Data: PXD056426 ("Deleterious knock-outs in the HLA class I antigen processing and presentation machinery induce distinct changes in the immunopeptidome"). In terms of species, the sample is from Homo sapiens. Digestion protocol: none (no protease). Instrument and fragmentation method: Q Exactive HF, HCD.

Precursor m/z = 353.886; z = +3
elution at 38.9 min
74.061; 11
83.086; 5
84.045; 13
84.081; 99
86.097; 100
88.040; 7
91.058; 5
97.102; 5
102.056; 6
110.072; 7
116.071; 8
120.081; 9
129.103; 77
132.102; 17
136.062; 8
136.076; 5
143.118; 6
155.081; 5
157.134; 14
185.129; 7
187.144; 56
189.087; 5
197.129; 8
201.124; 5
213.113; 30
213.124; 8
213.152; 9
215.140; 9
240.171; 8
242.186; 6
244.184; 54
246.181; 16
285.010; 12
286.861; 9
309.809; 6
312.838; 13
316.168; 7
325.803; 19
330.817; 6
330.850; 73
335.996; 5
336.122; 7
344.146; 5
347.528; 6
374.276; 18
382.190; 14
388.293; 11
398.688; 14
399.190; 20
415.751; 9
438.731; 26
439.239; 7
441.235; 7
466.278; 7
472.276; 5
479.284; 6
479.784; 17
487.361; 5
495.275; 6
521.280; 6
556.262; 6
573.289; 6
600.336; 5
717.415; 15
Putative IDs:
#1 KTIDDLKKV	high
Modifications: none
Intensity explained: 37%
Bond coverage: 6 of 8
Protein match: Unconventional prefoldin RPB5 interactor 1 (URI1, O94763)
Protein positions: 126-134
Observed mass: 1058.636 Da
Order not fixed by the main ion series: K8-V9
Peaks accounted for: immonium L/I (86.10) | immonium K-NH3 (84.08) | y4++ (244.18) | y3 (374.28) | y2 (246.18) | y6 (717.42) | immonium T (74.06) | y7++ (415.75) | b2-NH3 (213.12) | b4-NH3 (441.24) | y8++ (466.28) | immonium D (88.04) | b5-NH3 (556.26) | b5 (573.29) | y4 (487.36) | internal IDD (344.15)